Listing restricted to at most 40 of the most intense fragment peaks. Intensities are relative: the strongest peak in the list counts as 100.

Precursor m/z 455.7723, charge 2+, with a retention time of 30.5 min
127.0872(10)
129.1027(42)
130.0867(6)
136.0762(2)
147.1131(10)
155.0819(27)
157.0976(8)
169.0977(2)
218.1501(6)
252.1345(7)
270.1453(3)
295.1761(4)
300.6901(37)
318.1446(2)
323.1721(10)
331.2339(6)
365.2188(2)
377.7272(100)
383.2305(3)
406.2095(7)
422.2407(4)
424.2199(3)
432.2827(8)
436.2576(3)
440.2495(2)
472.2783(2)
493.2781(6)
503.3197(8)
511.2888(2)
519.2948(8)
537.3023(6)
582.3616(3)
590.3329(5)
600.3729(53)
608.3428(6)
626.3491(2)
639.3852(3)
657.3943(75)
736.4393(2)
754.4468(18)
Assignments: 147.1131: y1, 218.1501: y2, 331.2339: y3, 432.2827: y4, 503.3197: y5, 600.3729: y6, 300.6901: y6++, 657.3943: y7, 754.4468: y8, 377.7272: y8++, 157.0976: b2, 130.0867: y1-NH3, 582.3616: y6-H2O, 639.3852: y7-H2O, 736.4393: y8-H2O, 129.1027: a2, 127.0872: internal-PG-CO, 155.0819: internal-PG, 169.0977: internal-PA, 252.1345: internal-PGP, 270.1453: internal-PAT, 323.1721: internal-PGPA, 383.2305: internal-PATL, 424.2199: internal-PGPAT, 537.3023: internal-PGPATL
Putative IDs:
#1 GVPGPATLAK (prob. 0.99)
Elemental formula: C41H71N11O12; Calculated monoisotopic mass: 909.5284 Da; Share of listed intensity explained: 89%; Backbone bonds with an ion: 8 of 9; Taxon: Homo sapiens; Observed mass: 909.530 Da

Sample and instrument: Source organism: Homo sapiens. Fragmentation = HCD.